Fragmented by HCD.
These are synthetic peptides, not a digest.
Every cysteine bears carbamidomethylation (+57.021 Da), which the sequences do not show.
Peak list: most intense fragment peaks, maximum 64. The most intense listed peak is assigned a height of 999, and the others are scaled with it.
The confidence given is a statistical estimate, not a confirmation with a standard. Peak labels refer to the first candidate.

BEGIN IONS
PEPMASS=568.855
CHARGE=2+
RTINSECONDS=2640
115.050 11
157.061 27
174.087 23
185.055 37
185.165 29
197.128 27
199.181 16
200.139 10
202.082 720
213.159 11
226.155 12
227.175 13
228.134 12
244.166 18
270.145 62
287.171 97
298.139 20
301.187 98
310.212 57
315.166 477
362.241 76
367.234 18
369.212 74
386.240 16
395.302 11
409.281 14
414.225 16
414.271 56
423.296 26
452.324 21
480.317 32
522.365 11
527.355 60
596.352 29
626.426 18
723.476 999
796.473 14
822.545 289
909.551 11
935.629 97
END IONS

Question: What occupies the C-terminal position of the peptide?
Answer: Lysine, symbol K.

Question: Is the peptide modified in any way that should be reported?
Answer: No, there is none to report.

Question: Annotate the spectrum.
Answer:
244.166  y2
301.187  y3
414.271  y4
527.355  y5
626.426  y6
723.476  y7
362.241  y7^2+
822.545  y8
935.629  y9
202.082  b2
315.166  b3
226.155  y2-18
185.055  b2-17
298.139  b3-17
174.087  a2
287.171  a3
185.165  IV-28 internal
197.128  VP internal
199.181  LL-28 internal
200.139  NI-28 internal
213.159  IV internal
227.175  LL internal
228.134  NI internal
310.212  IVP internal
409.281  IVPV internal
423.296  PVLL internal
480.317  PVLLG internal

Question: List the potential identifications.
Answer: SNIVPVLLGPK, confident